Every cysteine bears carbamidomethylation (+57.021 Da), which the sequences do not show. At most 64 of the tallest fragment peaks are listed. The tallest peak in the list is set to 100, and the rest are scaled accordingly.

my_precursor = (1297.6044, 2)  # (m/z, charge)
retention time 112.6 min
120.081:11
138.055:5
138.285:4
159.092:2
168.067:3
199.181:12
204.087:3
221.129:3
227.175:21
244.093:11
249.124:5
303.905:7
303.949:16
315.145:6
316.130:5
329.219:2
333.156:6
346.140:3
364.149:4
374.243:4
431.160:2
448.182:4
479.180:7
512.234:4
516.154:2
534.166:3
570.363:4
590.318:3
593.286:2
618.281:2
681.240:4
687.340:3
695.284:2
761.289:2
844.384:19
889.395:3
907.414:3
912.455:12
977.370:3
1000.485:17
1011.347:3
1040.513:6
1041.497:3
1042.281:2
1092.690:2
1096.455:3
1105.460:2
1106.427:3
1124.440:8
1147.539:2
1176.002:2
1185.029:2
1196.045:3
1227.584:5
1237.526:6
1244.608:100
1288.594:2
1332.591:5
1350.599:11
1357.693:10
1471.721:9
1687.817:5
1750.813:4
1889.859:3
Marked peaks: y2 +QW at 333.156, y3 +D at 448.182, y5 +GL at 618.281, y7 +PE at 844.384, y8 +R at 1000.485, y9 +F at 1147.539, y10 +P at 1244.608, y11 +L at 1357.693, y12 +N at 1471.721, y14 +SE at 1687.817, y16 +SD at 1889.859, b2 +LL at 227.175, b3 +F at 374.243, b5 +TD at 590.318, b8 +DSD at 907.414, b11 +SEN at 1237.526, b12 +L at 1350.599, b15 +PFR at 1750.813, y2-18 at 315.145, y2-17 at 316.130, y3-17 at 431.160, y10-17 at 1227.584, y20-17^2 at 1176.002, b6-18 at 687.340, b8-18 at 889.395, b10-18 at 1105.460, b12-18 at 1332.591, a2 at 199.181, parent-18^2 at 1288.594, FT-28 internal at 221.129, EN internal at 244.093, FT internal at 249.124, FTD-18 internal at 346.140, FTD internal at 364.149, FTDD internal at 479.180, PEGLD internal at 512.234, immonium F at 120.081, immonium W at 159.092
Candidates: {"LLFTDDSDSENLPFRPEGLDQW": 0.99}
Modifications: none
Calculated mass: 2593.1973 Da
Matched intensity: 75%
Backbone bonds with an ion: 14 of 21
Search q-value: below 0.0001
Protein: Peptide YY (Pyy, Q9EPS2)
Precursor neutral mass: 2593.194 Da
Order taken from the database: T4-D5, S7-D8, S9-E10, P16-E17, G18-L19, Q21-W22

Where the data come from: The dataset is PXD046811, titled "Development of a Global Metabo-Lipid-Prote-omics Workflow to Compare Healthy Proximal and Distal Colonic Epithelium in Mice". Sampled organism(s): Mus musculus. Conditions of this sample: genotype: wild type; health: healthy. Cleaved with trypsin. Instrument: Q Exactive HF-X; fragmentation: HCD.